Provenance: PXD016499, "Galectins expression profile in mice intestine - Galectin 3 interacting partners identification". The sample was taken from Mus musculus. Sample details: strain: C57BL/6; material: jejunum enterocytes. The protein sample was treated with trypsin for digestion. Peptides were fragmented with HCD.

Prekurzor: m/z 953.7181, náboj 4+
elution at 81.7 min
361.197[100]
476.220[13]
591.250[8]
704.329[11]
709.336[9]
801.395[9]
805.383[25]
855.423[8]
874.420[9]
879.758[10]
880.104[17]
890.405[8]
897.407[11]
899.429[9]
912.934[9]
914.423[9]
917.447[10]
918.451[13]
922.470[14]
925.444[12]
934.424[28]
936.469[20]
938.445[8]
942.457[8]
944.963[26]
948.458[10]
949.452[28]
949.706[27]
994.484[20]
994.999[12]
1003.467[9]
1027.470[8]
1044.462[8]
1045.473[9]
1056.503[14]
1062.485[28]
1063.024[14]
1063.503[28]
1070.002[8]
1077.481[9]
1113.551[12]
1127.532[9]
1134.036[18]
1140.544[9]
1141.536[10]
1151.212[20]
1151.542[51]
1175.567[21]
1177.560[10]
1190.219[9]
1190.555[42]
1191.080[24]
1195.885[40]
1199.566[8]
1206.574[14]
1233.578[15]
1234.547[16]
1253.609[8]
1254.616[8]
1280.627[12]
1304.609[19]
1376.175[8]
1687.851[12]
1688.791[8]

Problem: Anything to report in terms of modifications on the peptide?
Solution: None to report.

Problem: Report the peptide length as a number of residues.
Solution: Its length is 32 residues.

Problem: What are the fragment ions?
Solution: [(361.20, "y2+"), (476.22, "y3+"), (591.25, "y4+"), (704.33, "y5+"), (805.38, "y6+"), (934.42, "y7+"), (1062.49, "y8+"), (1175.57, "y9+"), (1304.61, "y10+"), (994.48, "y16++"), (1063.02, "y17++"), (1127.53, "y18++"), (1206.57, "y20++"), (1056.50, "y26+++"), (1195.89, "y30+++"), (1233.58, "y31+++"), (925.44, "y31++++"), (801.40, "b7+"), (1140.54, "b10+"), (1687.85, "b15+"), (912.93, "b16++"), (1070.00, "b19++"), (1134.04, "b20++"), (1190.56, "b21++"), (1254.62, "b22++"), (879.76, "b23+++"), (917.45, "b24+++"), (1151.21, "b30+++"), (1044.46, "y8-H2O+"), (1045.47, "y8-NH3+"), (949.45, "prec-NH3++++"), (949.71, "prec-NH3++++ isotope"), (1151.54, "b30+++ isotope")]

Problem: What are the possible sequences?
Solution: LLESDSRPQNLFSAEHGQEQLKELQETLDDWR
Certainty: 99%